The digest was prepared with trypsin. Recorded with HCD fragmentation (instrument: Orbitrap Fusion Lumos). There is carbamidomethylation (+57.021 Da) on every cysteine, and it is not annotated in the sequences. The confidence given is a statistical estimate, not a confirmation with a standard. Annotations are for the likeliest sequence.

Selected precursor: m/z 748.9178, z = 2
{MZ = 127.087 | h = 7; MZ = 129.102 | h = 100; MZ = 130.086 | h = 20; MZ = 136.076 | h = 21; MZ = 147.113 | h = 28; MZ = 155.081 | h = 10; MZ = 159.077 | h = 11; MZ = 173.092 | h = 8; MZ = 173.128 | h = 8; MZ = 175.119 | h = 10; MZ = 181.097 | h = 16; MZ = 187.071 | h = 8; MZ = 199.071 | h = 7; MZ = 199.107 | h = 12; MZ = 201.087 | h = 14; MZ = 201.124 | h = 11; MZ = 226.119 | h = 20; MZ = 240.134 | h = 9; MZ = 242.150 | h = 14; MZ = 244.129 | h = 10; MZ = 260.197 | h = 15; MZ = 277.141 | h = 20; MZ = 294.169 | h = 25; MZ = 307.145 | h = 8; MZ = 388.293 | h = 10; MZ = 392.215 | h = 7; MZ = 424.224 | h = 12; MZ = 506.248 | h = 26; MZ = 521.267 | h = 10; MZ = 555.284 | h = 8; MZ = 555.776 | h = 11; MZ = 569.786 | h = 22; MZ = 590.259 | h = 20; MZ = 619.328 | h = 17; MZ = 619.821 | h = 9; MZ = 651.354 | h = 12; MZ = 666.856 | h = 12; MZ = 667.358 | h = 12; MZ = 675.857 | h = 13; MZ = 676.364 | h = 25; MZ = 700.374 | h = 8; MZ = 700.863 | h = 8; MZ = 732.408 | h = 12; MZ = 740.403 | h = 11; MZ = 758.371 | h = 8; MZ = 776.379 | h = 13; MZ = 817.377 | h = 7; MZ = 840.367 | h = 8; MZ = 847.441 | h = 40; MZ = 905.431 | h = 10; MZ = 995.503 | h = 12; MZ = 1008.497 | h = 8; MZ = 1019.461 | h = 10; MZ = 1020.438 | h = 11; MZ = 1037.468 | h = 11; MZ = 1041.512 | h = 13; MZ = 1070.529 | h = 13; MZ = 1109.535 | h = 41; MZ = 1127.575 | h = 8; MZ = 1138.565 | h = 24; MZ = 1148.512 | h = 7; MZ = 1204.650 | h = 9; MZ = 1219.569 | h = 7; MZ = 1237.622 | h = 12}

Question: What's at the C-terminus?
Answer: Lysine, written K.

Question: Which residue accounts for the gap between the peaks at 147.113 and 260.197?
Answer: The distance between the peaks is 113.084, which fits the residue mass of leucine or isoleucine (L/I), 113.084.

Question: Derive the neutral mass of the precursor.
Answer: 1495.821 Da, from (m/z − 1.00728) × 2.

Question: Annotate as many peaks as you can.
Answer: 129.102 = y1-H2O, 130.086 = y1-NH3, 147.113 = y1, 260.197 = y2, 277.141 = b2-NH3, 294.169 = b2, 388.293 = y3, 424.224 = b7++, 506.248 = b4, 619.328 = b5, 666.856 = b11-H2O++, 667.358 = b11-NH3++, 675.857 = b11++, 732.408 = b6, 740.403 = prec-NH3++, 847.441 = b7, 1109.535 = b9, 1237.622 = b10

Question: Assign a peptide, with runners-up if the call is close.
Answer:
* HRPDLIDFDKLK, probability 99%